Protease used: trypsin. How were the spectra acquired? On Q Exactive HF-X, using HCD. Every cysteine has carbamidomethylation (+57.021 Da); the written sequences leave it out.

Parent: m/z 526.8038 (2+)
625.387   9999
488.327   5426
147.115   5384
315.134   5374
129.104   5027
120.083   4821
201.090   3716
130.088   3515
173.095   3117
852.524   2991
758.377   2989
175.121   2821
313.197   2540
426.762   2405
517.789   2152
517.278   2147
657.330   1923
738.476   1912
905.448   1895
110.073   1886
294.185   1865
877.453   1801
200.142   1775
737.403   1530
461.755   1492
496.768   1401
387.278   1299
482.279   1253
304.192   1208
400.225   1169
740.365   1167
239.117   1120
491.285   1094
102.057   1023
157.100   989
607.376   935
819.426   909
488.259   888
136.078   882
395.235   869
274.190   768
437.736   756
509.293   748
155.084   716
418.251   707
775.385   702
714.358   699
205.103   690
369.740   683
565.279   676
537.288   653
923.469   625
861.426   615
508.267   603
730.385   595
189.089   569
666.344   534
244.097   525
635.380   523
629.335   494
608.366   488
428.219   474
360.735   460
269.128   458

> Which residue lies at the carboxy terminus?
Arginine (R)

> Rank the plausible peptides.
1. AENIHTIVR [almost certain]

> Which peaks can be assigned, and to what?
625.387 y5; 488.327 y4; 315.134 b3; 201.090 b2; 173.095 a2; 852.524 y7; 175.121 y1; 313.197 y5++; 426.762 y7++; 738.476 y6; 110.073 imm(H); 387.278 y3; 482.279 y8-H2O++; 304.192 y5-H2O++; 400.225 a4; 239.117 internal-HT; 491.285 y8++; 102.057 imm(E); 607.376 y5-H2O; 274.190 y2; 418.251 y7-NH3++; 369.740 y6++; 565.279 b5; 537.288 a5; 244.097 internal-EN; 608.366 y5-NH3; 428.219 b4; 360.735 y6-H2O++
Probably mixed in: ERIEETFK (2+, m/z 526.28): 147.115 y1; 294.185 y2; 395.235 y3; 657.330 b5; 758.377 b6; 905.448 b7